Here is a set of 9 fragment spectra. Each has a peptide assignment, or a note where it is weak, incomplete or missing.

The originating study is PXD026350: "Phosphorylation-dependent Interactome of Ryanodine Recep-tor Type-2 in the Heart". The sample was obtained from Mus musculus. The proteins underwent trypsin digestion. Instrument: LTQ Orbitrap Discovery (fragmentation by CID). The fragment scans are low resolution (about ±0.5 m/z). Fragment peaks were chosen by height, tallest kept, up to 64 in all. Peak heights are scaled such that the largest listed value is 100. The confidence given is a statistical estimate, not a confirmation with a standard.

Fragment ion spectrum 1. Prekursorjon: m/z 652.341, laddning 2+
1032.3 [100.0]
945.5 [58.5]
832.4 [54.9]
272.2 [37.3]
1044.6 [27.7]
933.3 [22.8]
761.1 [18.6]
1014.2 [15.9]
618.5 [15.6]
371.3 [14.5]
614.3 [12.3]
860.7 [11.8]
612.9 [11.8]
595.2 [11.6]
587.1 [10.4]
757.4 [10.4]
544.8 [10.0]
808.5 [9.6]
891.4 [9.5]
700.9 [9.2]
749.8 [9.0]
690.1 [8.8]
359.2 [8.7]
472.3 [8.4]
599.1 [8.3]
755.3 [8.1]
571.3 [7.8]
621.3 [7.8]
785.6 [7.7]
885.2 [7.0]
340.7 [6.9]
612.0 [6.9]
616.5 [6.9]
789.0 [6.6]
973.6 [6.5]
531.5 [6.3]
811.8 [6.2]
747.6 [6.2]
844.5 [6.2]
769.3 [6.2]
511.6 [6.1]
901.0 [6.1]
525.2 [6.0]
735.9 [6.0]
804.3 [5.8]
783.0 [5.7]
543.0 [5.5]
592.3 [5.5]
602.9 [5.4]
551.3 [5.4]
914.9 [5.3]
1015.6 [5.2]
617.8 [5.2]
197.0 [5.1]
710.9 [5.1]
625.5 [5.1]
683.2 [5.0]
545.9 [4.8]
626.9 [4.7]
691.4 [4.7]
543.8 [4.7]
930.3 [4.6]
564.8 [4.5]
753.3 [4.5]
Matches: {"[Carbamidomethyl]-TTVLAM[Oxidation]DQVPR": "70%"}
Observed mass: 1302.667 Da
Annotated peaks: 272.2 (y2), 359.2 (b3), 371.3 (y3), 472.3 (b4), 525.2 (b5-H2O), 614.3 (y5), 690.1 (b6), 761.1 (y6), 832.4 (y7), 933.3 (b8), 945.5 (y8), 1015.6 (b9-NH3), 1032.3 (b9), 1044.6 (y9)

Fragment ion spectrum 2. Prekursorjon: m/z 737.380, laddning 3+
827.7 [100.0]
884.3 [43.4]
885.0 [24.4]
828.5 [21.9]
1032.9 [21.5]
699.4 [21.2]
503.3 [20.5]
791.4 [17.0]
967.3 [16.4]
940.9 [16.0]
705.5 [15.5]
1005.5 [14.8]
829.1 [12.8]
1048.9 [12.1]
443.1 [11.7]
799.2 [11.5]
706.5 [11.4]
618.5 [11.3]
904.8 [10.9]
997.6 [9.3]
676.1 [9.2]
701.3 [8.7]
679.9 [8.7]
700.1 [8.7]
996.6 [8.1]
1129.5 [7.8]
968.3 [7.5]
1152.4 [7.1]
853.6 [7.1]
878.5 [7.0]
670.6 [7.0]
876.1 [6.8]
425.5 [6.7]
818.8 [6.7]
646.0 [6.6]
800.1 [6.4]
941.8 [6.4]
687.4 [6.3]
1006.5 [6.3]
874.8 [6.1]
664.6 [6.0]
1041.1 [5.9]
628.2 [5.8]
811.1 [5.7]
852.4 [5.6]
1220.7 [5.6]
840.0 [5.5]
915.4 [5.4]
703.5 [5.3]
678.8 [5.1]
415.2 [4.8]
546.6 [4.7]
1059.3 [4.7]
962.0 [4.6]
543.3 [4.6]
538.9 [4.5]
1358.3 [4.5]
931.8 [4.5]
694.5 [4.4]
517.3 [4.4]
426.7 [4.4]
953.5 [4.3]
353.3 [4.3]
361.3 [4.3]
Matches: {"ISELLGMDKAALDFSDAREK via the M+1 peak": "99%"}
Explained intensity: 45% | Bonds covered: 12 of 19 | Source protein: Ryanodine receptor 2 (Ryr2, E9Q401) | Position in protein: 4665-4684 | Protein's organism: Mus musculus | Observed mass: 2209.118 Da (M+1 peak)
Annotated peaks: 353.3 (y6++), 443.1 (b4), 503.3 (y4), 618.5 (y5), 676.1 (y12++), 687.4 (y6-H2O), 705.5 (y6), 799.2 (y14++), 827.7 (y15++), 852.4 (y7), 884.3 (y16++), 940.9 (y17++), 967.3 (y8 or b18++), 1005.5 (y18++), 1048.9 (y19++), 1129.5 (b11)

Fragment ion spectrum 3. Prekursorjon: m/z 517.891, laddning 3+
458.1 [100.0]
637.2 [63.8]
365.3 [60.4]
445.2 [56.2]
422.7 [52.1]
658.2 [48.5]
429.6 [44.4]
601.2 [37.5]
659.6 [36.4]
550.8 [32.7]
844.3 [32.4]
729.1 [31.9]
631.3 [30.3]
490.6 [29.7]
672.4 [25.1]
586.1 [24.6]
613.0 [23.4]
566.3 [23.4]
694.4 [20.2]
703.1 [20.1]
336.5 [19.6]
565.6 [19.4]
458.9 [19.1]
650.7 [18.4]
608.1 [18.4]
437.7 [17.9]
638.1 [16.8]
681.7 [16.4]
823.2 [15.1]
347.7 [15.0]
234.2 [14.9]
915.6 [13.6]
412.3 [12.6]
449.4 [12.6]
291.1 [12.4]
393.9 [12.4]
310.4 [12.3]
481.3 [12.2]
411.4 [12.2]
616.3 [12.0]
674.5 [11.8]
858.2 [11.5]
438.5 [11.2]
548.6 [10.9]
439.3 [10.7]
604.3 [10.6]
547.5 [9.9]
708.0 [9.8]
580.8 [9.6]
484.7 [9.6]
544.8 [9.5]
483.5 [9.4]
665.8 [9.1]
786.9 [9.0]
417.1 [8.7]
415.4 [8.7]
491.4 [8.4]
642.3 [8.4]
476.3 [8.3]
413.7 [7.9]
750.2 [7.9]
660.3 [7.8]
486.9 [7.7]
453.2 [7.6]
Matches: {"[Carbamidomethyl]-HSGDFGADAQGAM[Oxidation]SK": "60%", "H[Carbamidomethyl]SGDFGADAQGAM[Oxidation]SK": "10%"}
Localization is not certain.
Observed mass: 1550.651 Da
Annotated peaks (best match): 234.2 (y2), 365.3 (b7++), 412.3 (y8++), 413.7 (b8-H2O++), 422.7 (b8++), 458.1 (b9++), 476.3 (y10++), 550.8 (b11++), 601.2 (b5), 637.2 (y6), 638.1 (y6 iso1), 658.2 (b6), 659.6 (b13++), 694.4 (b14-H2O++), 729.1 (b7), 844.3 (b8)

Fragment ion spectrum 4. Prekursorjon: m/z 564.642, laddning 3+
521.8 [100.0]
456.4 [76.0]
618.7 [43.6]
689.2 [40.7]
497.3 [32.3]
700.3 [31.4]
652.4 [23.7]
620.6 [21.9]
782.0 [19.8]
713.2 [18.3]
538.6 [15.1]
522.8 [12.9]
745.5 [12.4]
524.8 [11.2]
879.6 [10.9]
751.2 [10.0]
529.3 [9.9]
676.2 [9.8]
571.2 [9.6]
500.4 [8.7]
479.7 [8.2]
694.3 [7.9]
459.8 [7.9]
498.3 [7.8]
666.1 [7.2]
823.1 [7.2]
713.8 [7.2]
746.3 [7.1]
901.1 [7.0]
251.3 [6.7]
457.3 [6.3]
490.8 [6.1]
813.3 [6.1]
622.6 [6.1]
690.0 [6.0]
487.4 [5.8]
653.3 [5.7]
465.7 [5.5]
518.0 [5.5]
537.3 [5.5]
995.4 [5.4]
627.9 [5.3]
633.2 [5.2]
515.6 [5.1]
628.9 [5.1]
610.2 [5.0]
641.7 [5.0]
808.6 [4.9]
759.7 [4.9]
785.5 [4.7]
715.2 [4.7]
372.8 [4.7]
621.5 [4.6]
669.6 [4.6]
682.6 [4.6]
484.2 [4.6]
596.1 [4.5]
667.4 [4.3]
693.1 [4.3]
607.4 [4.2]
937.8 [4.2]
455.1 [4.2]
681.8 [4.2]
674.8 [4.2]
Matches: {"SN[Deamidated]IHLQGKLEDPAIR": "80%", "SNIHLQ[Deamidated]GKLEDPAIR": "15%"}
Localization is not certain.
Source protein: Ryanodine receptor 2 (Ryr2, E9Q401) | Position in protein: 3510-3524 | Protein's organism: Mus musculus | Observed mass: 1690.904 Da
Annotated peaks (best match): 456.4 (y4), 457.3 (y4 iso1), 497.3 (b9++ or y13+++), 571.2 (y5), 618.7 (b11++), 620.6 (y11++), 667.4 (b12++), 676.2 (b6-H2O), 689.2 (y12++), 694.3 (b6), 700.3 (y6), 745.5 (y13++), 751.2 (b7), 813.3 (y7), 879.6 (b8)

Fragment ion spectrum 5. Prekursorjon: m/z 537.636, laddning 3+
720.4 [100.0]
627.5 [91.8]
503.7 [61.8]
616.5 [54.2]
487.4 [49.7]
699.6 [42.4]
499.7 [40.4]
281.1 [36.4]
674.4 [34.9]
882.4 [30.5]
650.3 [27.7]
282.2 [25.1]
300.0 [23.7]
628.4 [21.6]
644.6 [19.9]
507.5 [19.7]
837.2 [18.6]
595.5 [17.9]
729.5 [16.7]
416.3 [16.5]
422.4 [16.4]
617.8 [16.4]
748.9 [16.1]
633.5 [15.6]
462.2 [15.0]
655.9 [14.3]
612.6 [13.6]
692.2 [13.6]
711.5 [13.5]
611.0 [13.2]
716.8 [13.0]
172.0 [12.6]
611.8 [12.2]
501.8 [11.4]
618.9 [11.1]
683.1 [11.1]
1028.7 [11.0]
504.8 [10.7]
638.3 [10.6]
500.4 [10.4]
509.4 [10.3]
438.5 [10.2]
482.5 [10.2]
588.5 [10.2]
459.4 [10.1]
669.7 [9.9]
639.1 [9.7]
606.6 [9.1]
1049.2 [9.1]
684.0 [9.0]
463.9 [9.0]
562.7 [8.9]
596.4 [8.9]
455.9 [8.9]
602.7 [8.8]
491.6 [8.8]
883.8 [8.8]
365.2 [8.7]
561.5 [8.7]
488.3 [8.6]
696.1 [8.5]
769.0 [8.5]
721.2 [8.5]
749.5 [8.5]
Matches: {"[Carbamidomethyl]-GGGEPKGELLEAIKR": "55%", "GGGE[Carbamidomethyl]PKGELLEAIKR": "10%"}
Localization is not certain.
Observed mass: 1609.886 Da
Annotated peaks (best match): 172.0 (b2), 416.3 (y3), 487.4 (y4), 488.3 (y4 iso1), 499.7 (y14+++), 616.5 (y5), 627.5 (y11++), 692.2 (y12++), 711.5 (y6-H2O or y13-H2O++), 720.4 (y13++), 729.5 (y6), 748.9 (y14++), 882.4 (b9), 1028.7 (y9)

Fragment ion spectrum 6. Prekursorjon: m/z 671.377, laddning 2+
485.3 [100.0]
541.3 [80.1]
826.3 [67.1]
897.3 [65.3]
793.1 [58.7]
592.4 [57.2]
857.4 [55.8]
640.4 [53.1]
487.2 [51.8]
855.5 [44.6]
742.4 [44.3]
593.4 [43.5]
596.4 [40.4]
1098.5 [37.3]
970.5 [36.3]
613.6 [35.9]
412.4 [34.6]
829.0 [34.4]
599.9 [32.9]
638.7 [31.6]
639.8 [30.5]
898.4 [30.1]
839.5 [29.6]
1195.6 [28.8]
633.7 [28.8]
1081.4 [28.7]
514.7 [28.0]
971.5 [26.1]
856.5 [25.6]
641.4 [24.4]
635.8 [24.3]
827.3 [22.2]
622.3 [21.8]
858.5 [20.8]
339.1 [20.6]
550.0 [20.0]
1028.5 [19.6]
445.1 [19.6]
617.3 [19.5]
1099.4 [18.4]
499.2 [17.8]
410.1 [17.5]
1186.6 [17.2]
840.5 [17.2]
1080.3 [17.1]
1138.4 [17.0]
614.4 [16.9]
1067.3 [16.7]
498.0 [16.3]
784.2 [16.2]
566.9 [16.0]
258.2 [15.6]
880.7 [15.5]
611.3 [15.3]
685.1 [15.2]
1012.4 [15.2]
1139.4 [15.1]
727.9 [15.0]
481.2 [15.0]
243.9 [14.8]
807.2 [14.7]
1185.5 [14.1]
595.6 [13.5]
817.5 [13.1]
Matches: {"[Carbamidomethyl]-VSQDLKEPLQK": "85%"}
Explained intensity: 29% | Bonds covered: 7 of 10 | Source protein: Bcl-2-like protein 13 (Bcl2l13, P59017) | Position in protein: 108-118 | Protein's organism: Mus musculus | Observed mass: 1340.739 Da
Annotated peaks: 243.9 (b2), 485.3 (y4), 487.2 (b4), 550.0 (y9++), 742.4 (y6), 855.5 (y7), 856.5 (y7 iso1), 857.4 (b7), 858.5 (b7 iso1), 970.5 (y8), 971.5 (y8 iso1), 1098.5 (y9), 1099.4 (y9 iso1), 1185.5 (y10), 1195.6 (b10)

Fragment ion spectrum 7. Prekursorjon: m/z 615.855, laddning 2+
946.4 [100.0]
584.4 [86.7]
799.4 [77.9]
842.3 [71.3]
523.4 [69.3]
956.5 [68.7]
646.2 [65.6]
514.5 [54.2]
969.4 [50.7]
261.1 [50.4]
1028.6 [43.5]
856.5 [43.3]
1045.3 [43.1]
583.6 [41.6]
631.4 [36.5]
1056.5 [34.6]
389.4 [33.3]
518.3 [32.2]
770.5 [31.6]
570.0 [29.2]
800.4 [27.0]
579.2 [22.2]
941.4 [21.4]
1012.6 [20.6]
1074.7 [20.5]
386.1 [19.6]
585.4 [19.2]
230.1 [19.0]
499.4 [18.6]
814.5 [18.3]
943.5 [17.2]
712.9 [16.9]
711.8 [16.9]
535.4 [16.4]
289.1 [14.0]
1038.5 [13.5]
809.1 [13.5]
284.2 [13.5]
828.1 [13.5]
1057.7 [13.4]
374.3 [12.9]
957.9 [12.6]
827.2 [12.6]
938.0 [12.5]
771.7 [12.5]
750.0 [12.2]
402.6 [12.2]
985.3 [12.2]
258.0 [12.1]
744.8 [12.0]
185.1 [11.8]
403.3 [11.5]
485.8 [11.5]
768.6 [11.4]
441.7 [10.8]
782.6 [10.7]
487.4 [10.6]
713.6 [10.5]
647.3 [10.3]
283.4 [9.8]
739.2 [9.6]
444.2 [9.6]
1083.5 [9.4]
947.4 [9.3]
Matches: {"[Carbamidomethyl]-SLWRLETLR": "65%"}
Observed mass: 1229.695 Da
Annotated peaks: 230.1 (a2), 258.0 (b2), 389.4 (y3), 444.2 (b3), 487.4 (y7++), 518.3 (y4), 631.4 (y5), 713.6 (b5), 842.3 (b6), 943.5 (b7), 1038.5 (b8-H2O), 1056.5 (b8)

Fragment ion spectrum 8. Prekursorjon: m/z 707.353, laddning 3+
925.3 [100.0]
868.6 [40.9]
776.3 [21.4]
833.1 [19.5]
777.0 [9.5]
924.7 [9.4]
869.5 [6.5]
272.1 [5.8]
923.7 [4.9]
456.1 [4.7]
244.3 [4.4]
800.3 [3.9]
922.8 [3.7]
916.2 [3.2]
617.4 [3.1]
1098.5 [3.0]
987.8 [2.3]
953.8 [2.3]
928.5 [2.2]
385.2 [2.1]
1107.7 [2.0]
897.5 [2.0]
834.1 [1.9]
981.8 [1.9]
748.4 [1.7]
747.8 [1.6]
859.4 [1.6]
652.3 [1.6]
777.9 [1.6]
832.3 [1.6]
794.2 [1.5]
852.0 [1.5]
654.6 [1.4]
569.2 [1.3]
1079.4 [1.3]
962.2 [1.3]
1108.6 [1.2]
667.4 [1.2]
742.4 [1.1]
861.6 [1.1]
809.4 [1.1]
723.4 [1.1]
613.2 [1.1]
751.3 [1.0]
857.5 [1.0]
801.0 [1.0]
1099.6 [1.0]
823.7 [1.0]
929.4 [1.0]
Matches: {"[Carbamidomethyl]-TLLALGC[Carbamidomethyl]HVGIADEHAEEK": "85%"}
Explained intensity: 72% | Bonds covered: 8 of 18 | Source protein: Ryanodine receptor 2 (Ryr2, E9Q401) | Position in protein: 942-960 | Protein's organism: Mus musculus | Observed mass: 2119.037 Da
Annotated peaks: 244.3 (a2), 272.1 (b2), 385.2 (b3), 456.1 (b4), 776.3 (y14++), 833.1 (y15++), 868.6 (y16++), 922.8 (b17++), 925.3 (y17++), 928.5 (y8), 929.4 (y8 iso1), 987.8 (b18++), 1098.5 (y10), 1099.6 (y10 iso1)

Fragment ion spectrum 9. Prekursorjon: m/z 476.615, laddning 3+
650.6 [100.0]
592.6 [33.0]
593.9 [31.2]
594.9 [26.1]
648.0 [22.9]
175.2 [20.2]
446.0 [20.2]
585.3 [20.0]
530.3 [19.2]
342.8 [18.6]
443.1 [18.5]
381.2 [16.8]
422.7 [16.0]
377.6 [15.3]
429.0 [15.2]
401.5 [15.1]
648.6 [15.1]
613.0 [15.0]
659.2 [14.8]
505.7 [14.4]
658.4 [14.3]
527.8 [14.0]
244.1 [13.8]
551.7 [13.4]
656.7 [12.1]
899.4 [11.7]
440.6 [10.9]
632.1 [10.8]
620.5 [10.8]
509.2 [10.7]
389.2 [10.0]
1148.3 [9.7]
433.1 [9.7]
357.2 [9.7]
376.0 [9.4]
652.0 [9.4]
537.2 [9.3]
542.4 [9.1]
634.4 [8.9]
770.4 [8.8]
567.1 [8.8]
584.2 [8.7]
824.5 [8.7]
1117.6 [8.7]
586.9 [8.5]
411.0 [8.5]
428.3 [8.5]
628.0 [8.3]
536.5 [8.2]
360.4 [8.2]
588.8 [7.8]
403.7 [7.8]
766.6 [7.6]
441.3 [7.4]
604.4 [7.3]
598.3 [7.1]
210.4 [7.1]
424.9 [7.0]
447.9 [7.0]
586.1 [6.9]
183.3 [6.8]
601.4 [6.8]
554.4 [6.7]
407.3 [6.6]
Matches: unassigned
Observed mass: 1426.823 Da